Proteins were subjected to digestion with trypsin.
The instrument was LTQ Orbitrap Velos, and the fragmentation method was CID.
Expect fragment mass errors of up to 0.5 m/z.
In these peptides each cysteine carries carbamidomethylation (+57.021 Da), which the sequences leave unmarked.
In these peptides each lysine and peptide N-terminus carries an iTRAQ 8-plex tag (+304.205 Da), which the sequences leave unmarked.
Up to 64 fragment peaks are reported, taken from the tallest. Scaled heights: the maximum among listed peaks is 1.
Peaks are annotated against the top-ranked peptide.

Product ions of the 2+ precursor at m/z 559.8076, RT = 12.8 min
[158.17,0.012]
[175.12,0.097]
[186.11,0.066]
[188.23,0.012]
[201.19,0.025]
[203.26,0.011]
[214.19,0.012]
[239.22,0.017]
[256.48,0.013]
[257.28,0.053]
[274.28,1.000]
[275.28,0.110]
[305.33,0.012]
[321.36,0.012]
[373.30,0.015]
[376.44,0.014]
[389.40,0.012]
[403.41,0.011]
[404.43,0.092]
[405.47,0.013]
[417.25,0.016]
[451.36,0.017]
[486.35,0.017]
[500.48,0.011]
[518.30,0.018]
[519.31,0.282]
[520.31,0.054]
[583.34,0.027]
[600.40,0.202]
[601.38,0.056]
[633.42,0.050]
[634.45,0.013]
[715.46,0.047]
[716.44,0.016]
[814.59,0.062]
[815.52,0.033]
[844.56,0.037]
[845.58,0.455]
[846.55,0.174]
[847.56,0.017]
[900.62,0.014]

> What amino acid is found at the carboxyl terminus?
Arginine, written R.

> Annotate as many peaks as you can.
{"y1 +R": 175.12, "y2 +V": 274.28, "y5 +NPD": 600.40, "y6 +D": 715.46, "b1 +V": 404.43, "b2 +D": 519.31, "b3 +N": 633.42, "b5 +PD": 845.58, "y2-NH3": 257.28, "y5-NH3": 583.34, "b1 M+1": 405.47, "b2 M+1": 520.31, "y5 M+1": 601.38, "b3 M+1": 634.45, "y6 M+1": 716.44, "b5 M+1": 846.55}

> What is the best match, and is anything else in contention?
VDNPDVR
Estimated confidence: very strong, 99%
Close rivals: nothing close

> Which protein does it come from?
Hepatoma-derived growth factor-related protein 2 (Hdgfl2, Q925G1, Rattus norvegicus), residues 484 to 490 (not unique: other genes encoding it, 1).

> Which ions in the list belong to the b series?
b1, b2, b3 and b5.